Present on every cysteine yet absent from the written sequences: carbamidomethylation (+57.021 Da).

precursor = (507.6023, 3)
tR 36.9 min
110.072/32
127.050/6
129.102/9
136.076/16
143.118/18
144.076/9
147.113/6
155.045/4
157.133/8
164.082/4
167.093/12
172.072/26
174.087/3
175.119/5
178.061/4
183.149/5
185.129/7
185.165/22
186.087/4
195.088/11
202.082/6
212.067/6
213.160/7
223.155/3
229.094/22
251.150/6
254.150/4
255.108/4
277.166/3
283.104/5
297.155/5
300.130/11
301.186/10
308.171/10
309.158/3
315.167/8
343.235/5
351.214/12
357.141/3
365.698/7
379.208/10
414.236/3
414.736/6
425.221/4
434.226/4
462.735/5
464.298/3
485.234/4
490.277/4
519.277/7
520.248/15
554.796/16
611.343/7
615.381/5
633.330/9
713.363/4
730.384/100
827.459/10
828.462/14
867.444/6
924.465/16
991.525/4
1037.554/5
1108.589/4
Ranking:
- NGGAIALGHPLGGSGSR (very strong)
Formula: C63H105N23O21; Mass error: -0.3 ppm; Explained intensity: 66%; Taxon: Homo sapiens
Identified fragments: y1 (175.119); y6 (520.248); y7 (633.330); y8 (730.384); y8++ (365.698); y9 (867.444); y9++ (434.226); y10 (924.465); y10++ (462.735); y11 (1037.554); y11++ (519.277); y12 (1108.589); y12++ (554.796); y13++ (611.343); b2 (172.072); b3 (229.094); b4 (300.130); y8-NH3 (713.363); y9-H2O++ (425.221); b2-NH3 (155.045); b3-NH3 (212.067); b4-NH3 (283.104); a2 (144.076); AI-CO internal (157.133); GH-CO internal (167.093); AI internal (185.129); GGA internal (186.087); GH internal (195.088); GGS internal (202.082); LGH internal (308.171); LGGS internal (315.167); ALGH internal (379.208); imm. H (110.072)

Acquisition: The biological source of the sample is Homo sapiens. Sample details: material: liver tissue; method: LC-MS/MS, Q Exactive HF. Method used for fragmentation: HCD.